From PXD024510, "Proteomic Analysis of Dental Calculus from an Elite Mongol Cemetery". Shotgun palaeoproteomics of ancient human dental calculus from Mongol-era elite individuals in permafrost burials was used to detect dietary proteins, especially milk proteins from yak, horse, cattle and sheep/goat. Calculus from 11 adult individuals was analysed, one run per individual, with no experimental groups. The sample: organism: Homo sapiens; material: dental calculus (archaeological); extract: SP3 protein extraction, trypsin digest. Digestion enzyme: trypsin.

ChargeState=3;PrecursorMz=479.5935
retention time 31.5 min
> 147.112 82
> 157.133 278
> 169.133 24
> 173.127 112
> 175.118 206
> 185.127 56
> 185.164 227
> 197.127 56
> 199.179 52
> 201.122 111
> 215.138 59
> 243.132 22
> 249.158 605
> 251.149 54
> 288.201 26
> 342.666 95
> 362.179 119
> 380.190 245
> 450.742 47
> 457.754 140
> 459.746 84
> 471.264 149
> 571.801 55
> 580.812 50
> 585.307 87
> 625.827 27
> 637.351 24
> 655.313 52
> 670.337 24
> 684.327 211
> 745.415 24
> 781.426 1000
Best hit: YIELHPVNPQAR
Confidence: 0.99
Molecular formula: C65H101N19O18
Calculated mass: 1435.7572 Da
Mass error: +1.0 ppm
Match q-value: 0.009
Order not fixed by the main ion series: E3-L4, P6-V7, P9-A11
Fragment matches:
int. PV-CO	169.133
y1	175.118
int. PV	197.127
int. IE-CO	215.138
int. IE	243.132
a2	249.158
int. LH	251.149
int. ELH-H2O	362.179
int. ELH	380.190
y8++	459.746
y4	471.264
y10-H2O++	571.801
y10++	580.812
y5	585.307
y11++	637.351
y7	781.426